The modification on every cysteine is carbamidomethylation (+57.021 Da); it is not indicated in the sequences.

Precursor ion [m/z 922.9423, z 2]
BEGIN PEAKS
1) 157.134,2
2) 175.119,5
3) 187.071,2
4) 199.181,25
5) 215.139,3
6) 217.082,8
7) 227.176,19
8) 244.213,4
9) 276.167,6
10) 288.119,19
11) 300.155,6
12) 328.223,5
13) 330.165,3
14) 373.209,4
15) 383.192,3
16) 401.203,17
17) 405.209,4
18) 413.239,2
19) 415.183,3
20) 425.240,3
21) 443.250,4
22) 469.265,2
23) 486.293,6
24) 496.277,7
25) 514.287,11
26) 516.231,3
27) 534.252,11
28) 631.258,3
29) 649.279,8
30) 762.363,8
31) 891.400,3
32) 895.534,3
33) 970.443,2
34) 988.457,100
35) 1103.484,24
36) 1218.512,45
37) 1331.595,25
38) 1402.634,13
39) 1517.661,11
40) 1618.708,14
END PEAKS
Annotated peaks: 175.12 is y1 +R | 276.17 is y2 +T | 405.21 is y3 +E | 534.25 is y4 +E | 649.28 is y5 +D | 762.36 is y6 +L | 891.40 is y7 +E | 988.46 is y8 +P | 1103.48 is y9 +D | 1218.51 is y10 +D | 1331.60 is y11 +L | 1402.63 is y12 +A | 1517.66 is y13 +D | 1618.71 is y14 +T | 227.18 is b2 +LL | 328.22 is b3 +T | 443.25 is b4 +D | 514.29 is b5 +A | 970.44 is y8-H2O | 425.24 is b4-H2O | 496.28 is b5-H2O | 199.18 is a2 | 486.29 is a5 | 187.07 is DA internal | 215.14 is LT internal | 217.08 is TD internal | 288.12 is TDA internal | 300.16 is DAL internal | 330.17 is LTD internal | 401.20 is LTDA internal | 415.18 is DALD internal
Sequence: LLTDALDDPELDEETR (99%)
Modified residues: none; Molecular formula: C77H125N19O33; Calculated mass: 1843.8687 Da; Precursor mass error: +0.7 ppm; Explained intensity: 94%; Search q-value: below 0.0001; Precursor neutral mass: 1843.870 Da

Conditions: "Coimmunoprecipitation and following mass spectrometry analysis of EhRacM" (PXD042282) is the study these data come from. Biological source: Entamoeba histolytica HM-1:IMSS. Sample details: strain: HM-1:IMSS; material: trophozoites; genotype: HA-EhRacM overexpression; treatment: DSP crosslinking; medium: BIS medium; extract: anti-HA co-immunoprecipitation eluate. Enzyme used for proteolysis: trypsin. Instrument of acquisition: Orbitrap Fusion Lumos.